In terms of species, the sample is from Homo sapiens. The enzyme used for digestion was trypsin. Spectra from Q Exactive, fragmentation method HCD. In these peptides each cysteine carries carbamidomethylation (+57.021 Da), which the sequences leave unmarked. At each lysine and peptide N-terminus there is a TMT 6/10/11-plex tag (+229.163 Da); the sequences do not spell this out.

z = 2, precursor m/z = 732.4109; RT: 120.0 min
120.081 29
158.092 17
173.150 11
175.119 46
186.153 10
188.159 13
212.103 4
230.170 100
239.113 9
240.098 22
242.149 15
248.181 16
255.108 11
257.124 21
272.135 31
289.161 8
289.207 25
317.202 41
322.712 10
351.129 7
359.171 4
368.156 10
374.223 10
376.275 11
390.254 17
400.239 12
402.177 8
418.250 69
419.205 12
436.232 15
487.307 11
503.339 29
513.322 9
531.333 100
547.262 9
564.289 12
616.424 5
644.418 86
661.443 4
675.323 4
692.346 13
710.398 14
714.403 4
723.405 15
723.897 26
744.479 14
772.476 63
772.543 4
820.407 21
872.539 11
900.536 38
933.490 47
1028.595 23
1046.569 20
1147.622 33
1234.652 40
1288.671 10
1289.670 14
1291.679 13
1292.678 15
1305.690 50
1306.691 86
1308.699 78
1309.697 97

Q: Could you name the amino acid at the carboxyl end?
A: The residue is arginine (R).

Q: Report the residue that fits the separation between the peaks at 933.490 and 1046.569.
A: That is a gap of 113.079, so it matches leucine or isoleucine (L/I) (residue mass 113.084).

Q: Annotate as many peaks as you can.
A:
175.12 y1 +R
289.16 y2 +N
436.23 y3 +F
564.29 y4 +Q
692.35 y5 +Q
820.41 y6 +Q
933.49 y7 +L
1046.57 y8 +I
1147.62 y9 +T
317.20 b1 +S
418.25 b2 +T
531.33 b3 +I
644.42 b4 +L
772.48 b5 +Q
900.54 b6 +Q
1028.60 b7 +Q
158.09 y1-NH3
272.14 y2-NH3
419.21 y3-NH3
547.26 y4-NH3
675.32 y5-NH3
400.24 b2-H2O
513.32 b3-H2O
289.21 a1
390.25 a2
503.34 a3
616.42 a4
744.48 a5
872.54 a6
723.41 precursor-H2O^2+
723.90 precursor-NH3^2+
242.15 internal LQ
257.12 internal QQ
120.08 immonium F
230.17 tag ion

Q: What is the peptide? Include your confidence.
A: STILQQQFNR, probability 0.99

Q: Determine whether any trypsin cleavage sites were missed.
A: Missed cleavages: none.

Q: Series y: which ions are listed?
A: y1, y2, y3, y4, y5, y6, y7, y8 and y9.